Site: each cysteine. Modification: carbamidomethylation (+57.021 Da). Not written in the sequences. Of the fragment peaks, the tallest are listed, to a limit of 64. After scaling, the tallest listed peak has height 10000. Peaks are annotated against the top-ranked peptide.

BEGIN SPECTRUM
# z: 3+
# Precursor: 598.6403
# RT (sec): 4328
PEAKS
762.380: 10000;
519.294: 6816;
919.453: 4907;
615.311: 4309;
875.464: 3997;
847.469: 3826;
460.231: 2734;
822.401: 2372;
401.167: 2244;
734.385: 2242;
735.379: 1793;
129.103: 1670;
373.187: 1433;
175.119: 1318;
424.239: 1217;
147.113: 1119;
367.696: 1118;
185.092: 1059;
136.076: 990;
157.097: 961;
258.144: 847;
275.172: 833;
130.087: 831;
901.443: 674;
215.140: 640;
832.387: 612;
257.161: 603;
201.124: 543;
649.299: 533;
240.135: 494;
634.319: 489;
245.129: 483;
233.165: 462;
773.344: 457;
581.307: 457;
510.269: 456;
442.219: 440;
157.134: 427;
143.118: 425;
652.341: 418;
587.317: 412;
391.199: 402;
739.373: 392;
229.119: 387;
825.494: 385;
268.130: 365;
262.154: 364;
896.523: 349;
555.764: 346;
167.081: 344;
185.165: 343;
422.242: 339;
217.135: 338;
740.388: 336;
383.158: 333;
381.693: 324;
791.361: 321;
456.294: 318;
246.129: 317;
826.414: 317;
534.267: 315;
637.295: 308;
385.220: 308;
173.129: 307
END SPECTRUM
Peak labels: {"147.113": "y1 +K", "275.172": "y2 +Q", "422.242": "y3 +F", "519.294": "y4 +P", "634.319": "y5 +D", "822.401": "y7 +ST", "919.453": "y8 +P", "460.231": "y8++", "229.119": "b2 +ID", "385.220": "b3 +R", "615.311": "b5 +TE", "762.380": "b6 +F", "381.693": "b6++", "875.464": "b7 +I", "129.103": "y1-H2O", "130.087": "y1-NH3", "257.161": "y2-H2O", "258.144": "y2-NH3", "901.443": "y8-H2O", "581.307": "y10-H2O++", "201.124": "a2", "587.317": "a5", "734.385": "a6", "847.469": "a7", "157.097": "PS-CO internal", "167.081": "PS-H2O internal", "185.092": "PS internal", "217.135": "PF-CO internal", "245.129": "PF internal", "373.187": "PFQ internal", "401.167": "PSTD internal", "534.267": "RTEF internal"}
Leading candidate: IDRTEFIPSTDPFQK
Chance of being right: 0.99
PTMs: none
Molecular formula: C81H124N20O26
Calculated mass: 1792.8996 Da
Error: -0.3 ppm
Matched intensity: 77%

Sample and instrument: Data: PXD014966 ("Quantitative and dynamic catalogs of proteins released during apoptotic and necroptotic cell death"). The biological material was derived from Homo sapiens. Sample conditions: time: 7 h; method: label-free. Protease: trypsin. Peptides were fragmented with HCD.